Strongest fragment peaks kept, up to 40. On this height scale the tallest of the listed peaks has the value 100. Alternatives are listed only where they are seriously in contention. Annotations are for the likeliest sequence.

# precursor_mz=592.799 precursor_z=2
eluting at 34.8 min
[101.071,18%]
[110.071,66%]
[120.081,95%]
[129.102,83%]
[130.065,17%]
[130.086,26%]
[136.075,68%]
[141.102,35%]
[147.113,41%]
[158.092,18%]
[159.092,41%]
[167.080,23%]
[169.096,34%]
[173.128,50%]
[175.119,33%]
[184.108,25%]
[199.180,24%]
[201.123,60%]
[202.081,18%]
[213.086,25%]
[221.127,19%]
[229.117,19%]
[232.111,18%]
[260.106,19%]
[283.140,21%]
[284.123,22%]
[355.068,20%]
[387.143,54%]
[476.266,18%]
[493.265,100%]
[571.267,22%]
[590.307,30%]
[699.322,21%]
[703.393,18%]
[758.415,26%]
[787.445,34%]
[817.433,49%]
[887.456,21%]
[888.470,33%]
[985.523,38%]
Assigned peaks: a(1) (101.071), H immonium (110.071), a(2) (232.111), b(2) (260.106), y(3) (387.143), y(5) (571.267), y(6) (699.322)
Best candidate: QMLIQAIHAC(+57.02)
Est. probability: 60%
Observed mass: 1183.583 Da

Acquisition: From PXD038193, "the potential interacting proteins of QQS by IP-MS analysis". The sample comes from Arabidopsis thaliana. The sample: material: anthers; time: flower stage 12-15; genotype: QQS overexpression (35S:QQS-Flag); extract: anti-FLAG immunoprecipitation. Digested with trypsin. Instrument: LTQ; fragmentation: HCD.